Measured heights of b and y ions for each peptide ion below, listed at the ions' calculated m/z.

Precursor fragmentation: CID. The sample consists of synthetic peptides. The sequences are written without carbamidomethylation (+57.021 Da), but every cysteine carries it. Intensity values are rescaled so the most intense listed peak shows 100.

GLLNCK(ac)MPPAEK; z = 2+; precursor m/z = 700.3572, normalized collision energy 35
276.155 3 y2+
284.197 3 b3+
347.193 2 y3+
398.240 2 b4+
430.212 3 b7++
444.245 5 y4+
478.738 1 b8++
501.741 6 y8++
527.265 1 b9++
541.298 100 y5+
558.270 3 b5+
558.762 10 y9++
562.783 1 b10++
615.305 19 y10++
627.305 3 b11++
672.339 25 y6+
728.376 5 b6+
842.444 29 y7+
859.416 46 b7+
956.469 6 b8+
1002.475 10 y8+
1053.522 2 b9+
1116.518 9 y9+
1124.559 12 b10+
1229.602 1 y10+
1253.602 11 b11+

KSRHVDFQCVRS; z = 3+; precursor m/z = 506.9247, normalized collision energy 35
255.151 4 b4++
261.129 4 y4++
262.151 8 y2+
304.685 23 b5++
325.158 4 y5++
361.219 15 y3+
362.198 100 b6++
372.235 4 b3+
398.692 21 y6++
435.733 31 b7++
456.206 12 y7++
499.762 35 b8++
521.250 65 y4+
574.269 15 y9++
579.777 15 b9++
608.363 10 b5+
629.311 8 b10++
649.309 35 y5+
652.320 21 y10++
695.836 98 y11++
707.362 23 b11++
723.390 10 b6+
796.377 90 y6+
870.458 6 b7+
911.404 21 y7+
1010.472 2 y8+

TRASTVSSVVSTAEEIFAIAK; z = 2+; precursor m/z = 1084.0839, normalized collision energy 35
331.234 3 y3+
402.271 5 y4+
416.225 1 b4+
494.775 3 b10++
517.273 4 b5+
538.291 2 b11++
546.800 5 y10++
549.340 13 y5+
588.815 2 b12++
590.316 4 y11++
616.341 13 b6+
624.333 5 b13++
639.851 3 y12++
662.424 8 y6+
688.854 4 b14++
689.385 4 y13++
703.373 8 b7+
732.901 6 y14++
753.376 9 b15++
776.417 5 y15++
790.405 10 b8+
791.466 19 y7+
809.918 7 b16++
825.951 6 y16++
876.475 5 y17++
883.452 12 b17++
889.474 32 b9+
918.971 9 b18++
920.509 11 y8+
955.509 7 y19++
975.513 7 b19++
988.542 58 b10+
991.546 100 y9+
1011.031 8 b20++
1033.560 9 y20++
1075.574 22 b11+
1092.594 4 y10+
1176.622 18 b12+
1179.626 21 y11+
1247.659 20 b13+
1278.694 17 y12+
1376.702 24 b14+
1377.762 19 y13+
1464.794 4 y14+
1505.744 27 b15+
1551.826 6 y15+
1618.828 23 b16+
1650.895 4 y16+
1765.897 16 b17+
1836.934 23 b18+
1910.012 3 y19+
1950.018 24 b19+

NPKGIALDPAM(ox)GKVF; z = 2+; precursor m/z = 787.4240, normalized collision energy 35
340.198 3 b3+
397.219 2 b4+
450.271 2 y4+
510.303 8 b5+
562.792 1 b11++
581.341 8 b6+
591.303 2 b12++
597.307 4 y5+
617.829 1 y12++
655.350 14 b13++
668.344 2 y6+
681.876 53 y13++
694.425 16 b7+
704.884 57 b14++
730.403 11 y14++
765.396 100 y7+
809.452 74 b8+
880.423 12 y8+
977.541 4 b10+
993.507 7 y9+
1064.544 12 y10+
1124.577 5 b11+
1177.629 3 y11+
1181.598 2 b12+
1234.650 16 y12+

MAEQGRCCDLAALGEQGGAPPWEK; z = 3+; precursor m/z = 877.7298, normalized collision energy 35
559.287 3 y4+
634.817 1 y12++
646.763 2 b11++
656.340 64 y5+
670.336 1 y13++
673.309 4 b6+
682.281 8 b12++
727.377 4 y6+
738.823 9 b13++
767.334 5 b14++
784.399 7 y7+
831.855 6 b15++
833.339 3 b7+
841.420 12 y8+
895.885 2 b16++
924.395 6 b17++
952.906 6 b18++
969.479 3 y9+
979.940 16 y18++
988.425 100 b19++
993.370 1 b8+
1036.951 2 b20++
1057.991 2 y19++
1085.477 2 b21++
1086.502 1 y20++
1098.521 3 y10+
1108.397 2 b9+
1155.543 8 y11+
1178.517 12 b22++
1221.481 2 b10+
1243.038 3 b23++
1268.627 2 y12+
1292.518 2 b11+
1363.555 2 b12+

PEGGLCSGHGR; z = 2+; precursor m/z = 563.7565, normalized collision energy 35
175.119 2 y1+
227.103 19 b2+
232.140 10 y2+
284.124 8 b3+
337.145 3 y6++
341.146 4 b4+
369.199 7 y3+
393.687 2 y7++
422.198 3 y8++
426.221 34 y4+
450.709 75 y9++
454.230 13 b5+
513.253 27 y5+
515.230 33 y10++
614.260 5 b6+
673.283 60 y6+
701.292 2 b7+
758.314 1 b8+
786.368 12 y7+
843.389 14 y8+
895.373 14 b9+
900.410 100 y9+
952.394 5 b10+
1029.453 15 y10+

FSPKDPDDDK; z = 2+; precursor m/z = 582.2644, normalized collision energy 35
235.108 2 b2+
262.140 27 y2+
377.167 12 y3+
460.255 7 b4+
465.214 100 y8++
509.212 10 b9++
575.282 44 b5+
589.246 63 y5+
704.273 12 y6+
787.362 10 b7+
832.368 2 y7+
902.389 22 b8+
929.421 17 y8+
1017.416 5 b9+

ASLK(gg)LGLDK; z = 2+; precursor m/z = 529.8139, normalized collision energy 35
159.076 3 b2+
262.140 17 y2+
272.160 3 b3+
273.168 4 y5++
314.195 2 b5++
342.706 1 b6++
375.224 15 y3+
394.237 6 y6++
399.248 6 b7++
432.245 60 y4+
450.779 100 y7++
456.761 5 b8++
494.295 47 y8++
514.298 50 b4+
545.329 72 y5+
627.382 37 b5+
684.404 12 b6+
787.467 41 y6+
797.488 25 b7+
900.551 12 y7+
912.515 20 b8+
987.583 1 y8+

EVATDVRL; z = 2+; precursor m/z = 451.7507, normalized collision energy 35
132.102 6 y1+
229.118 11 b2+
288.203 69 y2+
300.155 3 b3+
302.177 6 y5++
337.695 45 y6++
386.203 9 b7++
387.271 44 y3+
401.203 3 b4+
502.298 100 y4+
516.230 6 b5+
603.346 45 y5+
674.383 46 y6+
771.400 3 b7+

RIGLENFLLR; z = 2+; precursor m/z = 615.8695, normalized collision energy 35
175.119 17 y1+
288.203 11 y2+
327.214 6 b3+
342.195 6 b6++
396.224 11 y6++
401.287 11 y3+
415.730 28 b7++
440.298 17 b4+
472.272 11 b8++
481.277 33 y8++
528.814 17 b9++
537.819 11 y9++
548.355 33 y4+
569.341 61 b5+
662.398 78 y5+
683.383 33 b6+
791.441 17 y6+
830.452 50 b7+
904.525 17 y7+
943.536 67 b8+
961.547 50 y8+
1056.620 100 b9+
1074.631 50 y9+

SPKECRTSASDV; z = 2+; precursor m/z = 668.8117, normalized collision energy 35
313.187 2 b3+
430.208 1 b7++
442.230 4 b4+
473.724 2 b8++
478.214 1 y5+
509.243 7 b9++
552.759 14 b10++
576.769 100 y10++
579.262 2 y6+
602.260 12 b5+
610.272 80 b11++
625.296 21 y11++
735.363 3 y7+
758.361 4 b6+
859.409 2 b7+
895.394 13 y8+
946.441 4 b8+
1017.478 3 b9+
1024.436 16 y9+
1152.531 5 y10+

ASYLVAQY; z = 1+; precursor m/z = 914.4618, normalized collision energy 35
310.140 3 y2+
322.140 5 b3+
381.177 3 y3+
435.224 26 b4+
480.245 10 y4+
534.292 80 b5+
593.329 7 y5+
605.329 66 b6+
733.388 100 b7+
756.393 10 y6+

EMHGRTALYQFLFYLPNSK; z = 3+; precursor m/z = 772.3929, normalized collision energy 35
261.090 1 b2+
348.188 2 y3+
392.182 2 b7++
398.149 2 b3+
434.732 2 y7++
445.241 64 y4+
448.724 4 b8++
491.274 1 y8++
530.256 10 b9++
558.325 34 y5+
564.808 2 y9++
594.285 25 b10++
628.837 2 y10++
667.819 86 b11++
710.369 15 y11++
721.388 55 y6+
724.361 100 b12++
783.357 3 b7+
797.895 57 b13++
868.456 86 y7+
879.427 68 b14++
896.441 8 b8+
935.969 81 b15++
959.515 11 y16++
981.540 36 y8+
984.495 3 b16++
1028.044 3 y17++
1041.517 6 b17++
1059.504 7 b9+
1085.033 3 b18++
1128.609 20 y9+
1187.563 4 b10+
1256.667 5 y10+
1334.631 2 b11+
1419.731 2 y11+

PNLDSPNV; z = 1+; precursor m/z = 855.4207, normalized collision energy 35
325.187 11 b3+
329.182 24 y3+
416.214 27 y4+
440.214 25 b4+
527.246 100 b5+
531.241 4 y5+
624.299 5 b6+
644.325 9 y6+
738.342 35 b7+
758.368 4 y7+